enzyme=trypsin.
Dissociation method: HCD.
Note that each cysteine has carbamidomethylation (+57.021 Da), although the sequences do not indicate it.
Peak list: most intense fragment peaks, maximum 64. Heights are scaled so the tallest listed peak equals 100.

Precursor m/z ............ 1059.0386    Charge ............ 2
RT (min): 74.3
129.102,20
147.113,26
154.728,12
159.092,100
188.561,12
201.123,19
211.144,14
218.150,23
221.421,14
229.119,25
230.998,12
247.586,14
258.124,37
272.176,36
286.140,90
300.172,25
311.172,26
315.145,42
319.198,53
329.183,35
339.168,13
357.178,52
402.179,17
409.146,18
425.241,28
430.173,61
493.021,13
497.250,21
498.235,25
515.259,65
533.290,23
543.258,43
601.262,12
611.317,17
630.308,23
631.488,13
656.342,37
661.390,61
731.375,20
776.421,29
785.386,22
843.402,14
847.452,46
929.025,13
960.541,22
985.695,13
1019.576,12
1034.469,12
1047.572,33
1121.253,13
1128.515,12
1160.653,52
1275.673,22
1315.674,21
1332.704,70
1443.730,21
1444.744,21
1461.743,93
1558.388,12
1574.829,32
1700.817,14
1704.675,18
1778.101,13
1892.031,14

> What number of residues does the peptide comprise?
It has 20 residues.

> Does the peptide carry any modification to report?
None to report.

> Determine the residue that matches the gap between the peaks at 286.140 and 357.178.
Observed 71.038, residue mass 71.037, matched to alanine (A).

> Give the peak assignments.
147.113 → y1 +K
218.150 → y2 +A
319.198 → y3 +T
533.290 → y5 +DV
661.390 → y6 +K
776.421 → y7 +D
847.452 → y8 +A
960.541 → y9 +L
1047.572 → y10 +S
1160.653 → y11 +L
1275.673 → y12 +D
1332.704 → y13 +G
1461.743 → y14 +E
731.375 → y14++
1574.829 → y15 +L
229.119 → b2 +LD
286.140 → b3 +G
357.178 → b4 +A
543.258 → b5 +W
656.342 → b6 +L
785.386 → b7 +E
129.102 → y1-H2O
1315.674 → y13-NH3
1443.730 → y14-H2O
339.168 → b4-H2O
201.123 → a2
329.183 → a4
515.259 → a5
258.124 → AW internal
272.176 → WL-CO internal
300.172 → WL internal
315.145 → GAW internal
430.173 → DGAW internal
159.092 → immonium W
1444.744 → y14-H2O iso1

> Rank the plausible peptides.
LDGAWLEGDLSLADKDVTAK (secure)

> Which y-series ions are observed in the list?
y1, y2, y3, y5, y6, y7, y8, y9, y10, y11, y12, y13, y14 and y15.

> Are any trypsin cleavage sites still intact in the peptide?
Missed after K15; count 1.

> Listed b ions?
b2, b3, b4, b5, b6 and b7.